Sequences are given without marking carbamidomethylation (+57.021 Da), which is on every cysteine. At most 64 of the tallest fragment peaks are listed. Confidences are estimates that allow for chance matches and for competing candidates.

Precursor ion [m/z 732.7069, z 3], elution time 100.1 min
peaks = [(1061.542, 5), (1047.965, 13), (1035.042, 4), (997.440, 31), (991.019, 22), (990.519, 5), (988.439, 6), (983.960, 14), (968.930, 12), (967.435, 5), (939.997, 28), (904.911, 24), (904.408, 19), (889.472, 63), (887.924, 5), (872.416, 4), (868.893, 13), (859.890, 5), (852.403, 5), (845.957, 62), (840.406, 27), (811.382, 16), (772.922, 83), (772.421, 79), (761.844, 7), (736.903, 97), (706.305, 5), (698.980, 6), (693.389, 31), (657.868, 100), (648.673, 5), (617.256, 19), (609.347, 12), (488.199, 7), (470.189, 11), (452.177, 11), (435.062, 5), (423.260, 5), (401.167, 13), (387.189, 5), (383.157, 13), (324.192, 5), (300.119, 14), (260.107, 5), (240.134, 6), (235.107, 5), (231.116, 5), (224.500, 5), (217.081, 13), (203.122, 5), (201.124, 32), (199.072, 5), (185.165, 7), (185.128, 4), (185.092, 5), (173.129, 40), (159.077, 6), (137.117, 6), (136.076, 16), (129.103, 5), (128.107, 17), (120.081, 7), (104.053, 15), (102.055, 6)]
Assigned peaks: 609.35 y_11++ | 657.87 y_12++ | 693.39 y_13++ | 736.90 y_14++ | 772.42 y_15++ | 845.96 y_16++ | 889.47 y_17++ | 940.00 y_18++ | 990.52 y_19++ | 217.08 b_2 | 199.07 b_2-H2O | 300.12 b_3-H2O | 401.17 b_4-H2O | 488.20 b_5-H2O | 706.31 b_7-H2O | 102.06 a_1 | 159.08 int AS | 235.11 int SF | 120.08 imm F | 772.92 y_15++ 13C
What it could be:
- ESTTSFASAPPRPAPGLEPQR (90%)
PTMs: none
Chemical formula: C95H150N28O32
Monoisotopic mass: 2195.0971 Da
Intensity explained: 56%
From protein: Elongin BC and Polycomb repressive complex 2-associated protein (EPOP, A6NHQ4)
Precursor neutral mass: 2195.099 Da

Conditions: The biological material was derived from Homo sapiens. Sample conditions: material: cells; strain: 143B.TK- and its rho0 derivative (mixed); method: SILAC labelling, Q Exactive; silac mix: rho0 cells versus parental 143B.TK- cells. Proteins were digested with trypsin. These are HCD spectra.